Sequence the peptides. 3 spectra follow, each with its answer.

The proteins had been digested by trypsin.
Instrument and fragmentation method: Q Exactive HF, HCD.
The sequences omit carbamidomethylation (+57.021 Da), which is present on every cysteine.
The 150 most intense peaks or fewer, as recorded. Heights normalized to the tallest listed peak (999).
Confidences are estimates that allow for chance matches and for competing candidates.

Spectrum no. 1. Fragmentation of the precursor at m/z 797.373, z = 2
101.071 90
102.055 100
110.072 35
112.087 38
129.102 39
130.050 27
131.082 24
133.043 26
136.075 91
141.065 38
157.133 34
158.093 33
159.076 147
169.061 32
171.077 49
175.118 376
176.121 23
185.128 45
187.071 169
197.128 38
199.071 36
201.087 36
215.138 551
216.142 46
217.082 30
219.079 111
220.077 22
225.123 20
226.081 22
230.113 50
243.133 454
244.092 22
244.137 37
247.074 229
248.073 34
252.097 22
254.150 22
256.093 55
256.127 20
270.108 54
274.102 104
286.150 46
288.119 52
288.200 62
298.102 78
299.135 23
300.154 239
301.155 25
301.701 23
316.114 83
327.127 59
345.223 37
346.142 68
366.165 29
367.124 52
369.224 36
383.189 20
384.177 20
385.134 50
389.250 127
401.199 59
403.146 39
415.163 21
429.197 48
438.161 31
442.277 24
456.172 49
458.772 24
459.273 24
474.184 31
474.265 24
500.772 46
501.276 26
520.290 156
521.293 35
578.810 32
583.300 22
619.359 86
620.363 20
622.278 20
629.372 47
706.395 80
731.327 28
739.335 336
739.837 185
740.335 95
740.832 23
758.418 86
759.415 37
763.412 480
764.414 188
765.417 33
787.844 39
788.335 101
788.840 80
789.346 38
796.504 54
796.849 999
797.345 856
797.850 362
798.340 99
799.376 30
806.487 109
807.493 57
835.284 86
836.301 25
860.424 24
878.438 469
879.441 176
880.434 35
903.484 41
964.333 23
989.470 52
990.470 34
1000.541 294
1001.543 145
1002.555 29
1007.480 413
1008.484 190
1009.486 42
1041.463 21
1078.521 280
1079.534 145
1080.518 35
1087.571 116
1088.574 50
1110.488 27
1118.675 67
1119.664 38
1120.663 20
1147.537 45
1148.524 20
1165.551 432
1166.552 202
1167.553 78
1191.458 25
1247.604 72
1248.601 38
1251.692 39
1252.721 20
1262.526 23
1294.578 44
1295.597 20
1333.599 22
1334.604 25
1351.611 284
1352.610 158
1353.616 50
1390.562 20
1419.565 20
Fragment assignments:
175.118	y1+ +R
288.200	y2+ +L
389.250	y3+ +T
520.290	y4+ +M
619.359	y5+ +V
706.395	y6+ +S
763.412	y7+ +G
878.438	y8+ +D
1007.480	y9+ +E
1078.521	y10+ +A
1165.551	y11+ +S
1351.611	y13+ +GE
243.133	b2+ +LE
300.154	b3+ +G
429.197	b4+ +E
158.093	y1-NH3+
860.424	y8-H2O+
989.470	y9-H2O+
1147.537	y11-H2O+
1148.524	y11-NH3+
1333.599	y13-H2O+
225.123	b2-H2O+
215.138	a2+
401.199	a4+
131.082	SA-CO internal
141.065	SA-H2O internal
159.076	SA internal
169.061	EG-H2O internal
187.071	EG internal
199.071	ES-H2O internal
201.087	AE internal
217.082	ES internal
256.093	GES-H2O internal
270.108	ESA-H2O internal
274.102	GES internal
288.119	ESA internal
298.102	EGE-H2O internal
316.114	EGE internal
403.146	EGES internal
102.055	Imm-E
112.087	Imm-R-NH3
176.121	y1+ M+1
216.142	a2+ M+1
244.137	b2+ M+1
301.155	b3+ M+1
521.293	y4+ M+1
620.363	y5+ M+1
764.414	y7+ M+1
765.417	y7+ M+2
879.441	y8+ M+1
990.470	y9-H2O+ M+1
1008.484	y9+ M+1
1009.486	y9+ M+2
1079.534	y10+ M+1
1166.552	y11+ M+1
1167.553	y11+ M+2
1334.604	y13-H2O+ M+1
1352.610	y13+ M+1
1353.616	y13+ M+2
Call: LEGESAEDGSVMTLR (very high)
Elemental formula: C64H108N18O27S | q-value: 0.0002

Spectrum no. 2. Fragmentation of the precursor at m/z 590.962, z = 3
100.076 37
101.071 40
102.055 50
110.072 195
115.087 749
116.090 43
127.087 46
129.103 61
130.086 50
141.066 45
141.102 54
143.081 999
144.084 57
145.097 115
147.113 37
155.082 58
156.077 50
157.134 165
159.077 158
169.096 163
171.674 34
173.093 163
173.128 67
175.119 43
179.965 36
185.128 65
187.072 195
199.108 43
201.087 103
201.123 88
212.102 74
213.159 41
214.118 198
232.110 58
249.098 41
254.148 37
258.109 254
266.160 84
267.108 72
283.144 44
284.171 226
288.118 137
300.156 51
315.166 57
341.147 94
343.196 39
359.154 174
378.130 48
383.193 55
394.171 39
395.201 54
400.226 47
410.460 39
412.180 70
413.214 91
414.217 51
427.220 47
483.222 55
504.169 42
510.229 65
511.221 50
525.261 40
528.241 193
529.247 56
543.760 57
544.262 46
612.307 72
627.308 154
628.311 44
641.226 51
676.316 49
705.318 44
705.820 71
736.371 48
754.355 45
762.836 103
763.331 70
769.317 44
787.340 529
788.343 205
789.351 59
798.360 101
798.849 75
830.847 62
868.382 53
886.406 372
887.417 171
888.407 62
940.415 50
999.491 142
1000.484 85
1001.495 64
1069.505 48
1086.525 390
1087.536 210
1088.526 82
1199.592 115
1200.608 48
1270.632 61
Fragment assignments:
147.113	y1+ +K
284.171	y2+ +H
413.214	y3+ +E
528.241	y4+ +D
627.308	y5+ +V
787.340	y6+ +C
394.171	y6++
886.406	y7+ +V
999.491	y8+ +L
1086.525	y9+ +S
543.760	y9++
1199.592	y10+ +L
1270.632	y11+ +A
143.081	b2+ +AA
214.118	b3+ +A
315.166	b4+ +T
129.103	y1-H2O+
130.086	y1-NH3+
266.160	y2-H2O+
395.201	y3-H2O+
510.229	y4-H2O+
1069.505	y9-NH3+
483.222	b6-H2O+
115.087	a2+
141.066	TG-H2O internal
145.097	AT-CO internal
155.082	AT-H2O internal
157.134	AL-CO internal
159.077	TG internal
173.093	AT internal
173.128	LS-CO internal
185.128	AL internal
187.072	GE internal
201.087	EA internal
201.123	LS internal
213.159	LV internal
249.098	EH-H2O internal
258.109	GEA internal
267.108	EH internal
288.118	TGE internal
359.154	ATGE internal
102.055	Imm-E
110.072	Imm-H
116.090	a2+ M+1
144.084	b2+ M+1
414.217	y3+ M+1
529.247	y4+ M+1
544.262	y9++ M+1
628.311	y5+ M+1
788.343	y6+ M+1
789.351	y6+ M+2
887.417	y7+ M+1
1087.536	y9+ M+1
Call: AAATGEALSLVCVDEHK (very high)
Elemental formula: C74H123N21O27S | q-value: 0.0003

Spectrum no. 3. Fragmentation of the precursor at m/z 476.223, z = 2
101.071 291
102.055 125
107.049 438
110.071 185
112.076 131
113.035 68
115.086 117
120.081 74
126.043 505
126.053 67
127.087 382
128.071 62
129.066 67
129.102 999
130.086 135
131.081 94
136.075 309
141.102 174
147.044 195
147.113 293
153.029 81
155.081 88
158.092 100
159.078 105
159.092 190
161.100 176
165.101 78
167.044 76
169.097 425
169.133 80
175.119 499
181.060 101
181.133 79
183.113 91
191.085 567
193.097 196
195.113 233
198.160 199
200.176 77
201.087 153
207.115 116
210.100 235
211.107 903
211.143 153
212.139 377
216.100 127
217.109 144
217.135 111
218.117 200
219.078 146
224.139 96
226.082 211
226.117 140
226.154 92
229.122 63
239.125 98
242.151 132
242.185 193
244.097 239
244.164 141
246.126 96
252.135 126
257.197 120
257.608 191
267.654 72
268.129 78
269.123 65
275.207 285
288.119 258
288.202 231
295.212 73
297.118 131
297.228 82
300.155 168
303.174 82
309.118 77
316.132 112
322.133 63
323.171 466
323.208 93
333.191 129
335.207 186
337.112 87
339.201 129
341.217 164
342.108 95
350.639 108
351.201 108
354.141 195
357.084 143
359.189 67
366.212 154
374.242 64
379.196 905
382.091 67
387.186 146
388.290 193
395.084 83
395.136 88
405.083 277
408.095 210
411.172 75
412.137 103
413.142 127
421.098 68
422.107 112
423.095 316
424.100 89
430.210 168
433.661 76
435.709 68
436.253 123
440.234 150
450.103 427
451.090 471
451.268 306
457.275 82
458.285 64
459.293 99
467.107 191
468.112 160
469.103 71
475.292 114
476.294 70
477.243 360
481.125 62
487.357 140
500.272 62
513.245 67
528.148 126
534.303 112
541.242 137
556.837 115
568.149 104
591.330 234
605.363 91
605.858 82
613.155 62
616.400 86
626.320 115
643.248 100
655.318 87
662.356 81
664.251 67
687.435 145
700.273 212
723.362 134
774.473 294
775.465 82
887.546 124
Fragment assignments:
175.119	y1+ +R
288.202	y2+ +L
451.268	y3+ +Y
655.318	y5+ +GM[Oxidation]
226.082	b2+ +[Gln->pyro-Glu]-QN
297.118	b3+ +A
354.141	b4+ +G
158.092	y1-NH3+
534.303	y4-CH4SO+
662.356	y6-CH4SO+
337.112	b4-NH3+
269.123	a3+
101.071	Imm-Q
136.075	Imm-Y
Call: [Gln->pyro-Glu]-QNAGM[Oxidation]YLR (high)
Elemental formula: C40H62N12O13S | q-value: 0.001